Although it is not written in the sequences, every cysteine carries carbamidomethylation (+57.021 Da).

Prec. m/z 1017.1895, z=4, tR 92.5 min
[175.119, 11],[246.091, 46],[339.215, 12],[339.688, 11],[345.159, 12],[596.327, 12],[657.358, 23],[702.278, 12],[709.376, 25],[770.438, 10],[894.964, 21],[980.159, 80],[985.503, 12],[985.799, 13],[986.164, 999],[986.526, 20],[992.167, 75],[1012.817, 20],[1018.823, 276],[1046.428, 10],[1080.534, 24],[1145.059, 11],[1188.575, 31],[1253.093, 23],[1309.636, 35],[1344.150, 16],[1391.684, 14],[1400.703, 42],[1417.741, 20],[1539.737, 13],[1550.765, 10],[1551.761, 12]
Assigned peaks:
657.358 y(6)
770.438 y(7) +L
1550.765 y(14)
246.091 b(2) +MN
345.159 b(3) +V
1046.428 b(9)
1551.761 y(14) iso1
Interpretation: MNVPETMNEVLDMS(+79.97)DDEGEDAITGDTDKYLGPQDLK (prob. 45%); or something else (prob. 55%)
Observed mass: 4064.729 Da

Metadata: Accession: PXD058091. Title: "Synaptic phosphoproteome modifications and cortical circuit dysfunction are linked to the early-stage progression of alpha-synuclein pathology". Organism(s): Mus musculus. Sample conditions: strain: C57; material: sensorimotor cortex homogenate; treatment: monomeric alpha-synuclein (control); time: 3 months post-injection; extract: phosphopeptide enrichment (PolyMAC). Digested with trypsin. Instrument: Orbitrap Fusion Lumos, HCD.